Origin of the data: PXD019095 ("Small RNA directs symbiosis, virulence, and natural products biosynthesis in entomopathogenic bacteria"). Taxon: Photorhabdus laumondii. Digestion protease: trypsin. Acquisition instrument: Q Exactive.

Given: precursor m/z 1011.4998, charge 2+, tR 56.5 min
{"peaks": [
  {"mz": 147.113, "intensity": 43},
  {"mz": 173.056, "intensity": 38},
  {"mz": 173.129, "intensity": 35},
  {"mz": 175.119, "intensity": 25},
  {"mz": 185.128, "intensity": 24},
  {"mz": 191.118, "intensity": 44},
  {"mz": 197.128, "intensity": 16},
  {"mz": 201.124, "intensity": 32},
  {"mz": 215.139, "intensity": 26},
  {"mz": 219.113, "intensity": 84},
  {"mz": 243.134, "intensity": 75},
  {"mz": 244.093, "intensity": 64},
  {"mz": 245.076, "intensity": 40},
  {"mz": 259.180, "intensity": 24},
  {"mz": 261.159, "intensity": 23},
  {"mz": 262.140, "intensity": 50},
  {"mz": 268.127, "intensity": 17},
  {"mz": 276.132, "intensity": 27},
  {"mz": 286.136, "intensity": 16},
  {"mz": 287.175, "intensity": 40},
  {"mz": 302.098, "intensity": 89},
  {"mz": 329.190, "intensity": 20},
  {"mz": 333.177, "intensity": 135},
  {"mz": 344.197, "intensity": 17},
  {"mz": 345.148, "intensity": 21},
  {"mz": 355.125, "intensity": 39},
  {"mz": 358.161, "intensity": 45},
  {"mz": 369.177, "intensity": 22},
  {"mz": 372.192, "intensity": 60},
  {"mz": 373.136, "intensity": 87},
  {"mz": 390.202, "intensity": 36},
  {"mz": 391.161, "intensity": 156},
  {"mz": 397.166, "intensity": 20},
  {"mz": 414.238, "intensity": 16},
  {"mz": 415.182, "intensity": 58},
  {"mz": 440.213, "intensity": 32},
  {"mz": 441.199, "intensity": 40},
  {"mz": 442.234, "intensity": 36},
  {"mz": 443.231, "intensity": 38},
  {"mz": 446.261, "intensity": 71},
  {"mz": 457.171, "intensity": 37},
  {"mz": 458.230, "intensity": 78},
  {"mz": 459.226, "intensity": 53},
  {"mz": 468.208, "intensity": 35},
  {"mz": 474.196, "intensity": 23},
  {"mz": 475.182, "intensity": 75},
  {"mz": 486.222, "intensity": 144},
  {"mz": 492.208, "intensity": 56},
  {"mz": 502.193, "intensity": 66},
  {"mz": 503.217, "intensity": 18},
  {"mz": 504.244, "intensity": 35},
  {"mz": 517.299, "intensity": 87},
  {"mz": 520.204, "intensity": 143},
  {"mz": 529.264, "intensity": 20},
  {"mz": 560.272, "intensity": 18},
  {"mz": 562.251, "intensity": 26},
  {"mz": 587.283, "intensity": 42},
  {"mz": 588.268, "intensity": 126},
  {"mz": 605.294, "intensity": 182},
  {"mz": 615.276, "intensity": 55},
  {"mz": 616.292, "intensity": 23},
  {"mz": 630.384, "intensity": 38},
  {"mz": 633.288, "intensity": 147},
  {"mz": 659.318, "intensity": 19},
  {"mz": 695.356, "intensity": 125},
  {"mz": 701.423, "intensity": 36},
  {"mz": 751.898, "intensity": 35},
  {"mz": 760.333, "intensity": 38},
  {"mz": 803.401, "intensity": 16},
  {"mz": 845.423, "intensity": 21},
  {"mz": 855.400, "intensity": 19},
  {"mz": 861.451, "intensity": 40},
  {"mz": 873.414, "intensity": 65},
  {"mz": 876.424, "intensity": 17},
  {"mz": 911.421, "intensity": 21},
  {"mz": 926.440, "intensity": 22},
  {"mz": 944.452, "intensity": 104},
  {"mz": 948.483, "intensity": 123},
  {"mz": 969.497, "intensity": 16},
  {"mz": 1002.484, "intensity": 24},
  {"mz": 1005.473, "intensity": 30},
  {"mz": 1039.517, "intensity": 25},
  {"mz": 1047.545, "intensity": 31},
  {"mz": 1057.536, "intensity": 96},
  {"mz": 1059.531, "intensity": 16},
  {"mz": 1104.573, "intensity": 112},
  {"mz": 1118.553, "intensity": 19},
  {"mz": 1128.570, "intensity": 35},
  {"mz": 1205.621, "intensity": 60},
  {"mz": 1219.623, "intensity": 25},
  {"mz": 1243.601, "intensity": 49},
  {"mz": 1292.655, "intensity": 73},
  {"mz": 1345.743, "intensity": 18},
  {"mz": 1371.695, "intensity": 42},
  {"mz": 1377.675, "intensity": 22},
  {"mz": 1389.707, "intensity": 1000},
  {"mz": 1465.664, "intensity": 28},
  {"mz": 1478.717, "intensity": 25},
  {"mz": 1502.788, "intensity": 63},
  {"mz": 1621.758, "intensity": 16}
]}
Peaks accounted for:
mz,ion
147.113,y(1)+
262.140,y(2)+
333.177,y(3)+
446.261,y(4)+
517.299,y(5)+
630.384,y(6)+
701.423,y(7)+
861.451,y(8)+
948.483,y(9)+
1047.545,y(10)+
1104.573,y(11)+
1205.621,y(12)+
1292.655,y(13)+
1389.707,y(14)+
695.356,y(14)++
1502.788,y(15)+
751.898,y(15)++
219.113,b(2)+
276.132,b(3)+
391.161,b(4)+
520.204,b(5)+
633.288,b(6)+
1371.695,y(14)-H2O+
502.193,b(5)-H2O+
615.276,b(6)-H2O+
191.118,a(2)+
492.208,a(5)+
605.294,a(6)+
1002.484,prec-H2O++
173.056,GD internal
185.128,AL internal
215.139,EL-CO internal
243.134,EL internal
244.093,AGD internal
245.076,DE internal
268.127,PST-H2O internal
286.136,PST internal
302.098,GDE internal
358.161,DEL internal
373.136,AGDE internal
415.182,GDEL internal
442.234,PSTGV internal
529.264,PSTGVS internal
Proposed peptide: FAGDELPSTGVSC[Carbamidomethyl]ALAIADK [secure]
Elemental formula: C87H140N22O31S | Theoretical neutral mass: 2020.9776 Da | Mass error: +3.7 ppm | Share of listed intensity explained: 65% | Cleavages seen: 18 of 19 | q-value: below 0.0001 | Source protein: Glycine--tRNA ligase beta subunit (glyS, Q7MB99) | Residues the ladder does not order: F1-A2
Apparently also in the isolation window: TVAEGVTEYMHWLNQDK, charge 2, m/z 1010.98; its peaks: b(2)+ 201.124, y(3)+ 390.202, b(5)+ 458.230, y(4)+ 504.244, y(6)+ 803.401